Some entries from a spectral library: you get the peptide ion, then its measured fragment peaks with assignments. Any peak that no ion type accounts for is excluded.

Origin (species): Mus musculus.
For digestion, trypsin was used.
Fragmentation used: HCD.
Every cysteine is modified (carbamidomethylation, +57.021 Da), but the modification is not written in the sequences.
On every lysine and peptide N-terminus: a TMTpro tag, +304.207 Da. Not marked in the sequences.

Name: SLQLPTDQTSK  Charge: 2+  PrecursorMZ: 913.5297
1. m_z=305.214; I=0.081; ion=whole tag
2. m_z=392.247; I=0.243; ion=b1
3. m_z=451.321; I=0.137; ion=y1
4. m_z=505.331; I=0.176; ion=b2
5. m_z=538.353; I=0.131; ion=y2
6. m_z=605.395; I=0.100; ion=a3
7. m_z=633.390; I=0.621; ion=b3
8. m_z=639.400; I=0.115; ion=y3
9. m_z=718.480; I=0.118; ion=a4
10. m_z=746.474; I=0.666; ion=b4
11. m_z=750.434; I=0.069; ion=y4-17
12. m_z=767.459; I=0.221; ion=y4
13. m_z=882.487; I=0.071; ion=y5
14. m_z=904.531; I=0.086; ion=p-18^2
15. m_z=905.021; I=0.079; ion=p-17^2
16. m_z=1059.601; I=0.225; ion=b7
17. m_z=1062.575; I=0.069; ion=y7-18
18. m_z=1080.587; I=1.000; ion=y7
19. m_z=1187.655; I=0.071; ion=b8
20. m_z=1193.671; I=0.198; ion=y8
Estimated confidence: 99%

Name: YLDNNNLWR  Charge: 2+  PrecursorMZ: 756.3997
1. m_z=159.092; I=0.257; ion=W immonium
2. m_z=175.119; I=0.403; ion=y1
3. m_z=344.172; I=0.109; ion=y2-17
4. m_z=468.279; I=0.231; ion=b1
5. m_z=581.362; I=0.111; ion=b2
6. m_z=696.389; I=0.350; ion=b3
7. m_z=747.887; I=0.115; ion=p-17^2
8. m_z=816.411; I=1.000; ion=y6
9. m_z=924.476; I=0.102; ion=b5
10. m_z=931.438; I=0.153; ion=y7
11. m_z=1038.519; I=0.175; ion=b6
12. m_z=1044.523; I=0.249; ion=y8
13. m_z=1151.604; I=0.152; ion=b7
Estimated confidence: 99%

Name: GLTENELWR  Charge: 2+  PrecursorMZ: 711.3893
1. m_z=158.092; I=0.170; ion=y1-17
2. m_z=159.092; I=0.529; ion=W immonium
3. m_z=175.119; I=0.948; ion=y1
4. m_z=344.172; I=0.317; ion=y2-17
5. m_z=361.198; I=0.175; ion=y2
6. m_z=362.236; I=0.184; ion=b1
7. m_z=474.283; I=0.485; ion=y3
8. m_z=475.320; I=0.245; ion=b2
9. m_z=576.368; I=0.214; ion=b3
10. m_z=702.384; I=0.292; ion=p-18^2
11. m_z=705.410; I=0.386; ion=b4
12. m_z=717.367; I=0.602; ion=y5
13. m_z=819.454; I=0.280; ion=b5
14. m_z=947.457; I=0.297; ion=y7
15. m_z=948.496; I=1.000; ion=b6
16. m_z=1060.538; I=0.203; ion=y8
17. m_z=1061.580; I=0.765; ion=b7
Estimated confidence: 99%

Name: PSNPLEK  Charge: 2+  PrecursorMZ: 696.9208
1. m_z=305.214; I=0.257; ion=whole tag
2. m_z=451.320; I=0.613; ion=y1
3. m_z=489.300; I=0.157; ion=b2
4. m_z=575.348; I=0.099; ion=a3
5. m_z=580.363; I=0.249; ion=y2
6. m_z=603.343; I=0.789; ion=b3
7. m_z=687.915; I=0.135; ion=p-18^2
8. m_z=688.409; I=0.250; ion=p-17^2
9. m_z=700.396; I=0.083; ion=b4
10. m_z=785.484; I=0.095; ion=a5
11. m_z=790.500; I=1.000; ion=y4
12. m_z=813.479; I=0.218; ion=b5
13. m_z=904.543; I=0.148; ion=y5
14. m_z=942.522; I=0.394; ion=b6
15. m_z=991.575; I=0.080; ion=y6
Estimated confidence: 99%